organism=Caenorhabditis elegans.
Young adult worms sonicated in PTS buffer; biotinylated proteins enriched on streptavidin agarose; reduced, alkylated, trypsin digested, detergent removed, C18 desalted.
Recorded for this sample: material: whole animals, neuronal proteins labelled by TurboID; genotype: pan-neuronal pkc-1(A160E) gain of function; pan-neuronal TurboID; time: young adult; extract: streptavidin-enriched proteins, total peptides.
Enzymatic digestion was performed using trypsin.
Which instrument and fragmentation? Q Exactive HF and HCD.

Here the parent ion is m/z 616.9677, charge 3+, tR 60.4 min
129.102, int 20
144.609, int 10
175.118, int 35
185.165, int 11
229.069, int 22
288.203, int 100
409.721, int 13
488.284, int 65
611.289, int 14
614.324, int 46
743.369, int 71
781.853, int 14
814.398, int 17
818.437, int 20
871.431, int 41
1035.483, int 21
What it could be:
1) RIETNEAGC[Carbamidomethyl]SDKAEIR | 99%
Modified residues: carbamidomethylation on C9
Precursor error: +0.9 ppm
Matched intensity: 85%
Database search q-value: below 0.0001
Protein: BIG2 domain-containing protein (npp-12, P91495)
Residues: 64-79
Species: Caenorhabditis elegans
Measured neutral mass: 1847.881 Da
Order not shown by the fragments: R1-N5, S10-K12, A13-E14
Interpreted peaks: y1 (175.118) | y2 (288.203) | y4 (488.284) | y7 (818.437) | y7(2+) (409.721) | y9 (1035.483) | b5 (614.324) | b6 (743.369) | b7 (814.398) | b8 (871.431) | precursor-17(3+) (611.289)